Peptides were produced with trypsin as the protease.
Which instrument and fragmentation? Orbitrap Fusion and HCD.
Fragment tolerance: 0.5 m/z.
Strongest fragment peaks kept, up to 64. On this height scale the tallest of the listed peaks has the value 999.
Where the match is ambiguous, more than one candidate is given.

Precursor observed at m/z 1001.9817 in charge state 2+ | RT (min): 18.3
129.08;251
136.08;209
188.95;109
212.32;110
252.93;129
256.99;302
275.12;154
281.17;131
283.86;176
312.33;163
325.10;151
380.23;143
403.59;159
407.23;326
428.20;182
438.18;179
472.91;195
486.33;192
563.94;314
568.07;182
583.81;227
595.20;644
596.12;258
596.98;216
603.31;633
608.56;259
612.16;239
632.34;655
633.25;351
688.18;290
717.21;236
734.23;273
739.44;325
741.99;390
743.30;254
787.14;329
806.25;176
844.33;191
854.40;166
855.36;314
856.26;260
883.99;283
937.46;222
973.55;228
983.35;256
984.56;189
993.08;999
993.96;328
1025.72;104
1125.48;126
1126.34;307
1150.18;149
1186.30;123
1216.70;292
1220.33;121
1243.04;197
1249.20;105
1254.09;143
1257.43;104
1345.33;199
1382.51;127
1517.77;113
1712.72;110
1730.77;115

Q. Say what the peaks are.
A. 275.12 y2+ +QK; 438.18 y3+ +Y; 1216.70 y12+; 1345.33 y13+ +E; 937.46 y18++; 787.14 b7+; 844.33 b8+ +G; 1126.34 b11+ +PQG; 563.94 b11++; 612.16 b12++ +P; 129.08 y1-H2O+; 256.99 y2-H2O+; 188.95 a2+; 993.08 prec-H2O++; 136.08 imm(Y)

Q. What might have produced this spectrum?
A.
1. ESNRGNEGPQGPVGSVYQK - almost certain